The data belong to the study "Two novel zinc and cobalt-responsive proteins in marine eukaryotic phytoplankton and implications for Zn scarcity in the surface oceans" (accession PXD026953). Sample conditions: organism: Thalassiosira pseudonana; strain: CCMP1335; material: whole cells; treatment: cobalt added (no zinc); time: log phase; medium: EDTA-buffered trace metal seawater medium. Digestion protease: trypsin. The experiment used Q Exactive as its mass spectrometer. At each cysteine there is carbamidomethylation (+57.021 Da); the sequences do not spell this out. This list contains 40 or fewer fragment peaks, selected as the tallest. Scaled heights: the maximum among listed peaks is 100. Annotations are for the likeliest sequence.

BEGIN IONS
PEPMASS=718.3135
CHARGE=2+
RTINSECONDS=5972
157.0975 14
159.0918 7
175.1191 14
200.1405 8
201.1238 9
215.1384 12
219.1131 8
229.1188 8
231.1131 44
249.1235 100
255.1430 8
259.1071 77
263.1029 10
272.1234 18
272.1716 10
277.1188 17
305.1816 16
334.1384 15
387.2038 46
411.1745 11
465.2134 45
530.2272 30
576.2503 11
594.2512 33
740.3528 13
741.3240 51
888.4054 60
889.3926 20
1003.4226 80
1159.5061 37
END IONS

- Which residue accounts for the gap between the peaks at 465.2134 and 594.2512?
  The distance between the peaks is 129.0378, which fits the residue mass of glutamate (E), 129.0426.

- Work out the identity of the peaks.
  [(305.1816, "y(3)"), (465.2134, "y(4)"), (594.2512, "y(5)"), (741.3240, "y(6)"), (888.4054, "y(7)"), (1003.4226, "y(8)"), (1159.5061, "y(10)"), (277.1188, "b(2)"), (334.1384, "b(3)"), (200.1405, "y(2)-H2O"), (201.1238, "y(2)-NH3"), (576.2503, "y(5)-H2O"), (259.1071, "b(2)-H2O"), (530.2272, "b(5)-H2O"), (249.1235, "a(2)"), (157.0975, "internal GV"), (263.1029, "internal DF"), (272.1234, "internal GVD")]

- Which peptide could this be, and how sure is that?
  EFGVDFFECSAK (0.99)

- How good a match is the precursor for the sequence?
  Compared with the calculated m/z (718.3136), the error amounts to -0.1 ppm.

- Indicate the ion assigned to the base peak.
  That's a(2) at m/z 249.1235, in other words the first 2 residues (EF), charge 1+, minus CO.

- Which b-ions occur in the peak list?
  b2 and b3.